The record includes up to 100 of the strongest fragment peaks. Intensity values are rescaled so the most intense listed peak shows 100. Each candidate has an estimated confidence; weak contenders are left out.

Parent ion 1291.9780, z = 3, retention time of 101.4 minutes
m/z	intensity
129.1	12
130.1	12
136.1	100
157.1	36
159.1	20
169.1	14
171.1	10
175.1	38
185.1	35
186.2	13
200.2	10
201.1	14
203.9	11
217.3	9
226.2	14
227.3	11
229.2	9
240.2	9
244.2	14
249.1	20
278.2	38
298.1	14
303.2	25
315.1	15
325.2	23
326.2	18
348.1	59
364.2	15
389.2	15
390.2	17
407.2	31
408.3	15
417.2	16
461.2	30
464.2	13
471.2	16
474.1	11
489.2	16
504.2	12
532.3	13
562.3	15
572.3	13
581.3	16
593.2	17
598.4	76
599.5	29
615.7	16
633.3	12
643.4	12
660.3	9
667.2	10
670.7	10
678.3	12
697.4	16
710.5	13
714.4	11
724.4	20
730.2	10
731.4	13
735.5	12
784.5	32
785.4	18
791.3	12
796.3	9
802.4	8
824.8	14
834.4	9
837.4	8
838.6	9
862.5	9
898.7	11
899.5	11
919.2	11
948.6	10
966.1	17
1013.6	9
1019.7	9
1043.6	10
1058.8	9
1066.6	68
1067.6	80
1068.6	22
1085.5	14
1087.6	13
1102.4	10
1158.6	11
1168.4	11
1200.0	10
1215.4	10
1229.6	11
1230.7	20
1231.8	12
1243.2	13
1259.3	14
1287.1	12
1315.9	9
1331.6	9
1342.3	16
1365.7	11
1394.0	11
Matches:
* AIYLSGWQVAGDANLSGHTYPDQSLYPANSVPQVVR [0.90]
Modifications: none
Molecular formula: C174H261N47O54
Calculated mass: 3872.9122 Da
Cleavages seen: 9 of 35
Species: Mycolicibacterium smegmatis
Neutral mass: 3872.912 Da
Marked peaks: 136.1 is Y immonium, 157.1 is a2 or y1-H2O, 159.1 is W immonium, 175.1 is y1, 185.1 is b2, 348.1 is b3, 461.2 is b4, 581.3 is y5-NH3, 598.4 is y5, 599.5 is y5 13C, 697.4 is y6, 784.5 is y7, 785.4 is y7 13C, 1066.6 is y10, 1229.6 is y11

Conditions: Material from Mycolicibacterium smegmatis was analysed. Experimental condition: material: whole cells; medium: Middlebrook 7H9; time: mid-exponential phase (OD600 0.8); genotype: wild type. Protein cleavage by trypsin. Acquisition was done on Orbitrap Fusion. Low-resolution MS/MS; allow 0.5 m/z on fragment masses.